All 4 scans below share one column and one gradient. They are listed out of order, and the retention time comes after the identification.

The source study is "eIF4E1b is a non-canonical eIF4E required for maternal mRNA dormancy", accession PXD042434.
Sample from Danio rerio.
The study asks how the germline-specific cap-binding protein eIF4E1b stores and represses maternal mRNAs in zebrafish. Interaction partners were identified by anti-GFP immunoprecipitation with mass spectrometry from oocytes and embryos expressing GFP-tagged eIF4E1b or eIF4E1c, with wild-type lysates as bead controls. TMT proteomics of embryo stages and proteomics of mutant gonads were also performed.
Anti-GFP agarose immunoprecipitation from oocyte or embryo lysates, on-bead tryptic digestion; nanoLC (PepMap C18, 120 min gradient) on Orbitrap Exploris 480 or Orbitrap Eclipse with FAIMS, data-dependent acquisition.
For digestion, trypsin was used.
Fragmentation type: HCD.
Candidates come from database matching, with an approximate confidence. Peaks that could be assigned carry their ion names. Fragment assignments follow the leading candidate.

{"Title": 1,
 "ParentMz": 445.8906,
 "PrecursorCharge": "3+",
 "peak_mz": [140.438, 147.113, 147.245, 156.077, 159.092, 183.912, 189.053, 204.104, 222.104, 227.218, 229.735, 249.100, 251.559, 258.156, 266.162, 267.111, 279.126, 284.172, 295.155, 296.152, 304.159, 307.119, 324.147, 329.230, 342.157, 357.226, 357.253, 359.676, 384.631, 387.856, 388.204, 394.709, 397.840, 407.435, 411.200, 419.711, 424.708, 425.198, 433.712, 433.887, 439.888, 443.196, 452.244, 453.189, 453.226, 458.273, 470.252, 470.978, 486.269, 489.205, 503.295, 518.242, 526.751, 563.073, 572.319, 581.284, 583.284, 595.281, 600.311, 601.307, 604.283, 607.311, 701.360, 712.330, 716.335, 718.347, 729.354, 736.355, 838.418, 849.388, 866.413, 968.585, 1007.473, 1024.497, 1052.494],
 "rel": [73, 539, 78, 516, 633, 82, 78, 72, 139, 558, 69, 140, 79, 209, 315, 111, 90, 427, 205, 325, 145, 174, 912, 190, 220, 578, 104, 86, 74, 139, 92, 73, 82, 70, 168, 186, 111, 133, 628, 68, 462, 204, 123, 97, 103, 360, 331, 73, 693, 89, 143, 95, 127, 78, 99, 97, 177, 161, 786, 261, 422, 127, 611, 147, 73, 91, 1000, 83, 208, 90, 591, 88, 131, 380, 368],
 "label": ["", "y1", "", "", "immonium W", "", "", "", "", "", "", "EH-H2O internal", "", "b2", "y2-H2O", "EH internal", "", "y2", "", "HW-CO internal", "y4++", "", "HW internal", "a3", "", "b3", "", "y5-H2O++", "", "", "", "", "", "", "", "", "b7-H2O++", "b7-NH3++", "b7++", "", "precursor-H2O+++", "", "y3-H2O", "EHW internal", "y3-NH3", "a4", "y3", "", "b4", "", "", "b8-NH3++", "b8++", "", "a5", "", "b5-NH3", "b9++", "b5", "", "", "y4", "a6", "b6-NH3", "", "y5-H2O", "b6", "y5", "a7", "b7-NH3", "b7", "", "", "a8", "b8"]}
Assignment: RTVENEHWHK
Assignment confidence: 99%
Runners-up: none close
Eluted at 12.2 min

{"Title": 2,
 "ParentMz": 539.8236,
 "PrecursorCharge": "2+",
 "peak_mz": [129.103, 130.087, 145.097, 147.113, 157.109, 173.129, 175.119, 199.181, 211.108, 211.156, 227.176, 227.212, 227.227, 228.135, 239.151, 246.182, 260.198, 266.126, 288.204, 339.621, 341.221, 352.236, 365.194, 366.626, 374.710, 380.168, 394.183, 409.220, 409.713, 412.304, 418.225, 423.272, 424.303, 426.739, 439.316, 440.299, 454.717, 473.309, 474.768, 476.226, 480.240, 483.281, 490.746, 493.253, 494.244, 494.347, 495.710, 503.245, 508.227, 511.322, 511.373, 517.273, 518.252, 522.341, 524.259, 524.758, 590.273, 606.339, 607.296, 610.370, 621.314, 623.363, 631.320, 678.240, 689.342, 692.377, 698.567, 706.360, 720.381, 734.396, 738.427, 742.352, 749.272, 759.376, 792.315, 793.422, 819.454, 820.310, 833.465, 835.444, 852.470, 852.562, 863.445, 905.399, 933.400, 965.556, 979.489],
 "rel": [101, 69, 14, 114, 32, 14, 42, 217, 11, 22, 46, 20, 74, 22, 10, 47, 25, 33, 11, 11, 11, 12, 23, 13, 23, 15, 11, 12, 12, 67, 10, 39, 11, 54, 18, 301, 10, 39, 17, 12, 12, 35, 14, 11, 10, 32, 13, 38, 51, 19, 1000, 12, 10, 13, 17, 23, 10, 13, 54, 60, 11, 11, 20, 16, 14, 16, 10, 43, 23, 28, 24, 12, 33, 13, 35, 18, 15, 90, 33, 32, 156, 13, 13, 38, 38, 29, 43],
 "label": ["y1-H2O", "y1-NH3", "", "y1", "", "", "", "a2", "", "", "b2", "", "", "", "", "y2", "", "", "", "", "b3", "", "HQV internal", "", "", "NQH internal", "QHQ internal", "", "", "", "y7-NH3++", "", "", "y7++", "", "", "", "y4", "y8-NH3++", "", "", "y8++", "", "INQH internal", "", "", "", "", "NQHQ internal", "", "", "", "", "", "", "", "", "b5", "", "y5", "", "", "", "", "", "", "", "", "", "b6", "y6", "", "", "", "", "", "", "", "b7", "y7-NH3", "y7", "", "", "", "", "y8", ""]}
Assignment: IINQHQVVK
Assignment confidence: 99%
Runners-up: none close
Eluted at 17.1 min

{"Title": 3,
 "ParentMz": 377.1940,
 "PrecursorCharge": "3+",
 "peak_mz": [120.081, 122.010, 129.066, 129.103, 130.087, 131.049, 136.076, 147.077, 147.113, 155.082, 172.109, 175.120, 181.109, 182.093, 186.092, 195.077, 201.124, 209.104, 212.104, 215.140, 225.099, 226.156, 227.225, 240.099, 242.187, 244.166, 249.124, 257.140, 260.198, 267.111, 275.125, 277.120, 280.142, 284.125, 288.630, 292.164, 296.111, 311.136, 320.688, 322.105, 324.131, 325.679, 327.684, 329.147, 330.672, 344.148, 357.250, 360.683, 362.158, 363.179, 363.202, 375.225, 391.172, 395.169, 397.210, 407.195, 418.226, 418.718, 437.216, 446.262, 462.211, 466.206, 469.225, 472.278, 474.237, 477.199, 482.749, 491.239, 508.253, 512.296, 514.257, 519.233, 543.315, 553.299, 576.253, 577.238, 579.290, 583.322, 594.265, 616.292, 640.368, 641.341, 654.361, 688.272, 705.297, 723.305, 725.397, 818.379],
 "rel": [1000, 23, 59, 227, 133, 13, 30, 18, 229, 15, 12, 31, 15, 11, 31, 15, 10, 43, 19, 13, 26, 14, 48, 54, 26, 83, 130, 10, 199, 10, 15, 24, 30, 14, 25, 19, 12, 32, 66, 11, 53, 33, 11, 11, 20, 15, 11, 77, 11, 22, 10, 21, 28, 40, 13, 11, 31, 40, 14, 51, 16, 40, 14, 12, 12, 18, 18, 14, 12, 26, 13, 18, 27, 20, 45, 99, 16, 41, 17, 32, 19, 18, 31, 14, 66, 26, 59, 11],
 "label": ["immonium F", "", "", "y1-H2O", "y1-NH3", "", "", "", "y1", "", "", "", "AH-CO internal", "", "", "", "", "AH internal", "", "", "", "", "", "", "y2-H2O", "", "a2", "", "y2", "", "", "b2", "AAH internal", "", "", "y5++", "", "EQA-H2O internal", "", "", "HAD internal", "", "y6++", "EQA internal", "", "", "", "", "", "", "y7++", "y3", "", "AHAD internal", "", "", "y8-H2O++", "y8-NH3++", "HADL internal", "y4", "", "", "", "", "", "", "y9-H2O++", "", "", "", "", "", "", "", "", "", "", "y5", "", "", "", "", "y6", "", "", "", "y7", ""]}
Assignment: FEQAAHADLK
Assignment confidence: 99%
Runners-up: none close
Eluted at 22.4 min

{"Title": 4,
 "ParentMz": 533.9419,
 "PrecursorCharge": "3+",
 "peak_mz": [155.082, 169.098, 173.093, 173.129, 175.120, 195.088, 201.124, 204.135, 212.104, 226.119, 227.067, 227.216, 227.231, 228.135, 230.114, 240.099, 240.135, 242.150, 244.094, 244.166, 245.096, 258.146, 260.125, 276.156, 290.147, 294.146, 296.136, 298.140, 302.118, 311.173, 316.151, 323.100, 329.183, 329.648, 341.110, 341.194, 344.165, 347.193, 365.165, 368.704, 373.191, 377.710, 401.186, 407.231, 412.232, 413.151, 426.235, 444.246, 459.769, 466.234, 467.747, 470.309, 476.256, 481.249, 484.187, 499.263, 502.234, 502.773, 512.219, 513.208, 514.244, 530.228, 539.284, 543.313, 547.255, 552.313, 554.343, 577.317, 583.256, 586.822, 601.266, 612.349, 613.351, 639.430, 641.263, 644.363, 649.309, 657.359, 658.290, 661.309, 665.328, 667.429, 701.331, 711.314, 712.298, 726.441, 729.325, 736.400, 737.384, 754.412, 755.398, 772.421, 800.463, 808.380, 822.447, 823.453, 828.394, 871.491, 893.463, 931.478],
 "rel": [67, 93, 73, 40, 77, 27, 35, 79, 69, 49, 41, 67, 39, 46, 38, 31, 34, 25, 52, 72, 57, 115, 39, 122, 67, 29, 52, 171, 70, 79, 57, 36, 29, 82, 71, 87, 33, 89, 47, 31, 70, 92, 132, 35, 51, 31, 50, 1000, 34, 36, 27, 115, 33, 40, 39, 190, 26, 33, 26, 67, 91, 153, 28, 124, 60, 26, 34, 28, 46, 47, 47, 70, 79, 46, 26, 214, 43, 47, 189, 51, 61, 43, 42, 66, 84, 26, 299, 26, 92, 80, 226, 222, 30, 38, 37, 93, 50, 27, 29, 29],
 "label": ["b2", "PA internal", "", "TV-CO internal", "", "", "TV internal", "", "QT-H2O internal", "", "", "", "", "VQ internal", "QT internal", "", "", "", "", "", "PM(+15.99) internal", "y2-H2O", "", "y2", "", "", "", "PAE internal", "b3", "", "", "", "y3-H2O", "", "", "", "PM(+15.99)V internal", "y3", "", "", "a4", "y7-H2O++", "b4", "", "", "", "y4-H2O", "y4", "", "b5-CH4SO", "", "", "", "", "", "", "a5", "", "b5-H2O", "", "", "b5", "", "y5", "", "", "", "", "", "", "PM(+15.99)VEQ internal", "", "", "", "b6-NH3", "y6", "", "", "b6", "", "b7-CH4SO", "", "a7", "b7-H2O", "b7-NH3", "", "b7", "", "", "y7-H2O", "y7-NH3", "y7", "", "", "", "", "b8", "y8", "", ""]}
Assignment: GPM(+15.99)VEQAVQTVPAEK
Assignment confidence: 99%
Runners-up: none close
Eluted at 45.5 min